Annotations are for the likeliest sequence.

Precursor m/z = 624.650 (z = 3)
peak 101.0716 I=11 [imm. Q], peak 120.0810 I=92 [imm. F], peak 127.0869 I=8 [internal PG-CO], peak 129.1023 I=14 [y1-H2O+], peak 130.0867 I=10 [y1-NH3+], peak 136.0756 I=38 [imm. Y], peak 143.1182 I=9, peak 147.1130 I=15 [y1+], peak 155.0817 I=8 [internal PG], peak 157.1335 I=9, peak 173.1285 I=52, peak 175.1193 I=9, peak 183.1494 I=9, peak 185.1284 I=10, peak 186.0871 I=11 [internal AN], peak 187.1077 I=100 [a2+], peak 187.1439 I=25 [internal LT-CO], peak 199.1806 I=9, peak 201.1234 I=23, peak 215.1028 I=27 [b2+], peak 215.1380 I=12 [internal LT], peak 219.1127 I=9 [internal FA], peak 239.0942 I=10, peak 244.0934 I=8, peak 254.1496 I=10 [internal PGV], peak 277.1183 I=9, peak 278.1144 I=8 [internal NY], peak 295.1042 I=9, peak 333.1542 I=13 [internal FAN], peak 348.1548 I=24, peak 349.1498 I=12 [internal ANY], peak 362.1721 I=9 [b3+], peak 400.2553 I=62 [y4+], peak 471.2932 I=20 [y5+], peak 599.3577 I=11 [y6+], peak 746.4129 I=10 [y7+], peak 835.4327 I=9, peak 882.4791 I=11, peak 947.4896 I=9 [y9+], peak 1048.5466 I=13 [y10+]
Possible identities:
* DVFANYLTSNFQAPGVK picked at isotope +1, 90%
Modifications: none
Molecular formula: C86H127N21O26
Calculated monoisotopic mass: 1869.9261 Da
Protein match: Zinc finger CCHC domain-containing protein 8 (ZCCHC8, Q6NZY4)
Measured neutral mass: 1870.928 Da (M+1 peak)
Residues the ladder does not order: D1-V2, A4-L7, S9-N10, P14-V16

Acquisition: Taxon: Homo sapiens. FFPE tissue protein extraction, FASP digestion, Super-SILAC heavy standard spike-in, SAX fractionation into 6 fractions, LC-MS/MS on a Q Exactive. Sample details: material: prostate tissue, FFPE radical prostatectomy; method: Super-SILAC spike-in standard, Q Exactive; extract: whole cell protein extract, FASP digest, SAX fractionation. Proteins were subjected to digestion with trypsin. Which fragmentation method? HCD.